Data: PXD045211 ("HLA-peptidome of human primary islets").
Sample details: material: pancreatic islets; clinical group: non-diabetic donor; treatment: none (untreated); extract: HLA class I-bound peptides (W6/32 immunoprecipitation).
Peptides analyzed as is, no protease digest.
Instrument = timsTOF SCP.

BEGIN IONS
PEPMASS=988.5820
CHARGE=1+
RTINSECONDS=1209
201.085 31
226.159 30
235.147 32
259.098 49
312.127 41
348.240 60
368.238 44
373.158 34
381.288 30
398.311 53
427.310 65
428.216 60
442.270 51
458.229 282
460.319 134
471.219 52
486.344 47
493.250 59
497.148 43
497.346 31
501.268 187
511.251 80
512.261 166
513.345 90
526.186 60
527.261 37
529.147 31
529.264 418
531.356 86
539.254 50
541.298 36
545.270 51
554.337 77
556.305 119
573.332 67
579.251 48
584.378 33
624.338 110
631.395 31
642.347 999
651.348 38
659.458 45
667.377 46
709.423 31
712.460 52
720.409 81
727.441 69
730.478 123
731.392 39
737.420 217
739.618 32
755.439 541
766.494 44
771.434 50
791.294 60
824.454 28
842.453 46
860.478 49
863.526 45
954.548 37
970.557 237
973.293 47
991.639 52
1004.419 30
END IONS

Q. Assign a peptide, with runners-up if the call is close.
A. {"EEAKAIISK": "firm"}

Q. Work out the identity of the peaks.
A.
| m/z | ion |
|---|---|
| 201.085 | int EA |
| 259.098 | b2 |
| 458.229 | b4 |
| 460.319 | y4 |
| 501.268 | a5 |
| 511.251 | b5-H2O |
| 513.345 | y5-H2O |
| 529.264 | b5 |
| 531.356 | y5 |
| 624.338 | b6-H2O |
| 642.347 | b6 |
| 659.458 | y6 |
| 712.460 | y7-H2O |
| 727.441 | a7 |
| 730.478 | y7 |
| 737.420 | b7-H2O |
| 755.439 | b7 |
| 824.454 | b8-H2O |
| 842.453 | b8 |
| 970.557 | prec-H2O |

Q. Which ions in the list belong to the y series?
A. y4, y5, y6 and y7.

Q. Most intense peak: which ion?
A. The ion b6 gives the peak at m/z 642.347; it corresponds to the first 6 residues (EEAKAI), charge 1+.

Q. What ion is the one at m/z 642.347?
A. m/z 642.347 = b6; the first 6 residues (EEAKAI), charge 1+.

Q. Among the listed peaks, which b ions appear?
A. b2, b4, b5, b6, b7 and b8.